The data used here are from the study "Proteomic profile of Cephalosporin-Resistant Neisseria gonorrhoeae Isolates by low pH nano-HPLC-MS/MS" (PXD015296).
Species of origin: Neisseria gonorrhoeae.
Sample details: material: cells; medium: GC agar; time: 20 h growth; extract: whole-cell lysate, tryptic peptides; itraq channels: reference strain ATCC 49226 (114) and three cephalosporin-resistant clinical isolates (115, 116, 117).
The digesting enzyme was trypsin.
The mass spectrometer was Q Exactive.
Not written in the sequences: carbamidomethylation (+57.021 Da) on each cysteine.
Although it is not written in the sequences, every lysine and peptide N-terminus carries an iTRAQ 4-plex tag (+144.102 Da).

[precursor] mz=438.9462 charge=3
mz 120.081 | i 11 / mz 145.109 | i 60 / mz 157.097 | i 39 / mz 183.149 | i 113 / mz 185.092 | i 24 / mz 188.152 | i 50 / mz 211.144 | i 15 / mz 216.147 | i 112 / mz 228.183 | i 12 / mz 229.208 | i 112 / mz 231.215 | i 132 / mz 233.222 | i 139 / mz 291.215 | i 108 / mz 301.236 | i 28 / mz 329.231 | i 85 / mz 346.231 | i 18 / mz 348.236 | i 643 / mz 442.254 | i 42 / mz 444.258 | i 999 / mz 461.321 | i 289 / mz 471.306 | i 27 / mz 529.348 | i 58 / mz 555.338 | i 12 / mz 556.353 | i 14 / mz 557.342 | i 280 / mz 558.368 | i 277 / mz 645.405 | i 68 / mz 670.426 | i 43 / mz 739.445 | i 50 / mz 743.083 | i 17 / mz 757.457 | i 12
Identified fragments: 291.215 is y1 +K, 348.236 is y2 +G, 461.321 is y3 +I, 558.368 is y4 +P, 645.405 is y5 +S, 216.147 is b1 +A, 329.231 is b2 +I, 444.258 is b3 +D, 557.342 is b4 +L, 670.426 is b5 +I, 757.457 is b6 +S, 739.445 is b6-H2O, 188.152 is a1, 301.236 is a2, 529.348 is a4, 157.097 is internal SP-CO, 183.149 is internal PI-CO, 185.092 is internal SP, 211.144 is internal PI, 145.109 is whole tag
Proposed peptides:
1) AIDLISPIGK (confidence 99%)
Theoretical neutral mass: 1313.8162 Da | Error: +0.4 ppm | Intensity explained: 86% | Backbone bonds with an ion: 9 of 9 | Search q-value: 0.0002 | Measured neutral mass: 1313.817 Da